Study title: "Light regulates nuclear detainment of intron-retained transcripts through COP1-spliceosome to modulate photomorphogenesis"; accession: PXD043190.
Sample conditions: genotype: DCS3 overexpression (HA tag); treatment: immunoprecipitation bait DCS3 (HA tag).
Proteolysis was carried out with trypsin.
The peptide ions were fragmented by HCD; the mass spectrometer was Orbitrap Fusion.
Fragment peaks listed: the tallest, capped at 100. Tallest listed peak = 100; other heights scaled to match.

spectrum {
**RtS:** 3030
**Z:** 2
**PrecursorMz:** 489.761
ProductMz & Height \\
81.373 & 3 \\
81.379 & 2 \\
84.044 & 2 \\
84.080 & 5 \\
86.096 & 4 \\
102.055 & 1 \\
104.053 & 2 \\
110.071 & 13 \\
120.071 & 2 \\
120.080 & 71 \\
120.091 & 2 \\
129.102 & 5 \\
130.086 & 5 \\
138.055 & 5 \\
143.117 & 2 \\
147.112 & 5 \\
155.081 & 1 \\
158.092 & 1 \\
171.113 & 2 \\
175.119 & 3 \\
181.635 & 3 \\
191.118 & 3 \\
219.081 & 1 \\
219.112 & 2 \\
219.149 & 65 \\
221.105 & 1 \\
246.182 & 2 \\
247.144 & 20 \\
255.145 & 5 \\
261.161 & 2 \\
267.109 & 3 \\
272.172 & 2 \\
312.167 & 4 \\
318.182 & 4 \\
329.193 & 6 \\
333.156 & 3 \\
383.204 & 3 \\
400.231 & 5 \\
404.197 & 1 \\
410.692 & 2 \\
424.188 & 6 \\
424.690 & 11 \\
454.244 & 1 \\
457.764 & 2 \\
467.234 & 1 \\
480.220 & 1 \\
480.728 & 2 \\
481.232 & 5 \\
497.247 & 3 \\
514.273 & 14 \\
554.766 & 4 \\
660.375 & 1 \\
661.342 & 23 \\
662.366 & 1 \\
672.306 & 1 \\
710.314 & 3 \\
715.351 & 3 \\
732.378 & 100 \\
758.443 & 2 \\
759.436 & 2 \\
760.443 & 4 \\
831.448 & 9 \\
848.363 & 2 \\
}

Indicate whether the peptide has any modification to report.
No, nothing to report.

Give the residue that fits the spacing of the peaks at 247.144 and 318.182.
They sit 71.038 apart, and that matches alanine (A) (residue mass 71.037).

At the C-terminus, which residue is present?
R, that is, arginine.

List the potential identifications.
FVAFNAGPR 0.99

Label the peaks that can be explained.
175.119 -> y1 +R, 272.172 -> y2 +P, 329.193 -> y3 +G, 400.231 -> y4 +A, 514.273 -> y5 +N, 661.342 -> y6 +F, 732.378 -> y7 +A, 831.448 -> y8 +V, 247.144 -> b2 +FV, 318.182 -> b3 +A, 158.092 -> y1-NH3, 255.145 -> y2-NH3, 312.167 -> y3-NH3, 383.204 -> y4-NH3, 497.247 -> y5-NH3, 715.351 -> y7-NH3, 219.149 -> a2, 143.117 -> int(VA-CO), 155.081 -> int(GP), 171.113 -> int(VA), 191.118 -> int(AF-CO), 219.112 -> int(AF), 333.156 -> int(AFN), 120.080 -> imm(F)

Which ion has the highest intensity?
The peak at m/z 732.378 is y7: the last 7 residues (AFNAGPR), charge 1+.

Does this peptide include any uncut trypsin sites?
No site was missed.